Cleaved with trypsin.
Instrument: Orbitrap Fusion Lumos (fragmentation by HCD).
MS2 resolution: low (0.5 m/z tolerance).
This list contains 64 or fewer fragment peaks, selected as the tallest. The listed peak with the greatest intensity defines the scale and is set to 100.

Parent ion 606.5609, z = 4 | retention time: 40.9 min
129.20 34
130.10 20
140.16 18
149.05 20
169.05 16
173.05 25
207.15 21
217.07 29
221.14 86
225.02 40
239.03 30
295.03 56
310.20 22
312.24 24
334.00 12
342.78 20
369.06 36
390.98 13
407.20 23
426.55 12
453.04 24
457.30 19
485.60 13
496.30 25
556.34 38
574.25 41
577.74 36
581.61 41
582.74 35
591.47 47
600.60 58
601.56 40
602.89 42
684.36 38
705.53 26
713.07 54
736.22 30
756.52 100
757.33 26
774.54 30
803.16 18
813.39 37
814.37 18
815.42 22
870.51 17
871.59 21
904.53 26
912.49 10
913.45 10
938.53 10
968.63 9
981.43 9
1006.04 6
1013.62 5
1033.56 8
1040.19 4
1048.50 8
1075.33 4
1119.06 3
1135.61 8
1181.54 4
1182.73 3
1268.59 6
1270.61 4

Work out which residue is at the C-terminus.
Lysine, symbol K.

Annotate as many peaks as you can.
b2 2+ (129.20), b6 2+ (342.78), b7 2+ (407.20), y12 3+ (426.55), y9 2+ (453.04), b4 (457.30), y5 or b5 (556.34), b10 2+ (574.25), y11 2+ (581.61), b6 (684.36), y13 2+ (713.07), y14 2+ (756.52), b7 (813.39), b7 iso1 (814.37), y16 2+ (870.51), y9 (904.53), b8 (912.49), b9-H2O (981.43), y10 (1033.56)

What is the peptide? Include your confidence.
KQEAVQEVSFDEEPGPPRGVPK
Probability: 98%

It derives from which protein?
Microtubule-associated serine/threonine-protein kinase 3 (Mast3, Q3U214), residues 1281 to 1302.

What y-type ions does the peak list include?
y9, y10, y11, y12, y13, y14 and y16.

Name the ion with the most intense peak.
m/z 756.52 is identified as y14 2+, representing the last 14 residues (SFDEEPGPPRGVPK), charge 2+.

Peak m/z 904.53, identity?
That peak, m/z 904.53, is y9: the last 9 residues (PGPPRGVPK), charge 1+.